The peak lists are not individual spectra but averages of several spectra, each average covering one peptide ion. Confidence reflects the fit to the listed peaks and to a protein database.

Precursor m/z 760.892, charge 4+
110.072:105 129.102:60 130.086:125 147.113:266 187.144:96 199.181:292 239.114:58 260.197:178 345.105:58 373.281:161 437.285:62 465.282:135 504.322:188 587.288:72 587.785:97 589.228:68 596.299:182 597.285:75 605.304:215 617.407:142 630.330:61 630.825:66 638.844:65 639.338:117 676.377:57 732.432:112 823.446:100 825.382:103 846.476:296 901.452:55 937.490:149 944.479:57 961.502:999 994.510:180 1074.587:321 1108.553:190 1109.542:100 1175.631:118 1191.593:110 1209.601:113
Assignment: Q(pyro)FIN(deam)AAKIITHPNFN(deam)GNTLDNDIMLIK
ID confidence: less likely, 30%
Other possibilities: Q(pyro)FINAAKIITHPN(deam)FN(deam)GNTLDNDIMLIK - less likely, 25%; Q(pyro)FINAAKIITHPNFN(deam)GN(deam)TLDNDIMLIK - less likely, 20%; Q(pyro)FIN(deam)AAKIITHPN(deam)FNGNTLDNDIMLIK - less likely, 5%
These differ only in where the modification sits.
Identified fragments (first sequence):
961.502: y8
1074.587: y9
846.476: y7
147.113: y1
504.322: y4
260.197: y2
373.281: y3
617.407: y5
465.282: internal IITH
130.086: y1-NH3
1175.631: y10
732.432: y6
110.072: imm(H)
187.144: y3^2
129.102: y1-H2O
239.114: internal TH
345.105: internal DND
944.479: y8-NH3
901.452: y16-H2O^2

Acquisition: Origin (species): Escherichia coli. Fragmented using HCD.